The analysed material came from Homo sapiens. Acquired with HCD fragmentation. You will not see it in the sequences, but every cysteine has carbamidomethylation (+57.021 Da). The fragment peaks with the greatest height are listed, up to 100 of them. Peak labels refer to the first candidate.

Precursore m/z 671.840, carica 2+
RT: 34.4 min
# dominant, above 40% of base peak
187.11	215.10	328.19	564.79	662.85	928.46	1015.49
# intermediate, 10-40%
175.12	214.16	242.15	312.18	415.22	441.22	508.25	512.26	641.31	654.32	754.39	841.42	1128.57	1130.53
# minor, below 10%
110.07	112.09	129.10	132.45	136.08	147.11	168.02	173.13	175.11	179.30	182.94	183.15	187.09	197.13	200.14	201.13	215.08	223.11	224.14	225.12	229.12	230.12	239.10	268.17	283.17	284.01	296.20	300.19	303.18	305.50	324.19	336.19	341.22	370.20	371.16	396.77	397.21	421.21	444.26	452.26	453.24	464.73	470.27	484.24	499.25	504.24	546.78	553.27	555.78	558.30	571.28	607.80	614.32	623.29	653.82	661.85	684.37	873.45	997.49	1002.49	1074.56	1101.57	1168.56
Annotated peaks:
- 1015.49: y9
- 215.10: b2
- 187.11: a2
- 564.79: y10²⁺
- 928.46: y8
- 328.19: b3
- 841.42: y7
- 641.31: y5
- 754.39: y6
- 512.26: y4
- 508.25: y9²⁺
- 312.18: y2
- 1128.57: y10
- 415.22: b4
- 175.12: y1
- 441.22: y3
- 464.73: y8²⁺
- 201.13: internal LS
- 614.32: y11²⁺
- 484.24: b5-H2O
- 571.28: b6-H2O
- 555.78: y10-H2O²⁺
- 397.21: b4-H2O
- 997.49: y9-H2O
- 1168.56: b11
- 684.37: b7-H2O
- 623.29: y5-H2O
- 499.25: y9-H2O²⁺
- 421.21: y7²⁺
- 300.19: a3
- 173.13: internal LS-CO
- 112.09: R-NH3 immonium
- 110.07: H immonium
Best candidate: DVLSSSLEAEHR 99%
Monoisotopic mass: 1341.6525 Da
Observed mass: 1341.665 Da
Order taken from the database: none